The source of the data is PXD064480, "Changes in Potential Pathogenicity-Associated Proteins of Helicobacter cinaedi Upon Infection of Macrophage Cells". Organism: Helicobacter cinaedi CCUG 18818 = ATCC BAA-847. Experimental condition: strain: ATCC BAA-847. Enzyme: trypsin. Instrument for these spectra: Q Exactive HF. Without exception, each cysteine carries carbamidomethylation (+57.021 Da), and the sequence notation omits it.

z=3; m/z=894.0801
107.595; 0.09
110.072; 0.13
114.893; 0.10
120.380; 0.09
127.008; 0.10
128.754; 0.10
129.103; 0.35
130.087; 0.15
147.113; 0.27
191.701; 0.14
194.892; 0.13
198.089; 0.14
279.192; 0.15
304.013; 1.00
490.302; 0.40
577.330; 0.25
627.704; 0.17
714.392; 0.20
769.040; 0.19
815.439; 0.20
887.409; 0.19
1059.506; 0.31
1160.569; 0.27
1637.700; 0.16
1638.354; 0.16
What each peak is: 147.113 is y1 +K, 490.302 is y4 +PFV, 577.330 is y5 +S, 714.392 is y6 +H, 815.439 is y7 +T, 1059.506 is y9 +DE, 1160.569 is y10 +T, 129.103 is y1-H2O, 130.087 is y1-NH3, 110.072 is immonium H
Putative IDs:
1. KATMQEQSAQDSNTTDETHSPFVK, fairly high, 90%
Mods: none; Calculated monoisotopic mass: 2679.2082 Da; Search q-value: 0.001; From protein: RDD family protein (HCBAA847_0941, A0AAI8MMT8); Organism: Helicobacter cinaedi; Measured neutral mass: 2679.218 Da; Stretches of unproven order: K1-T14, D16-E17, P21-V23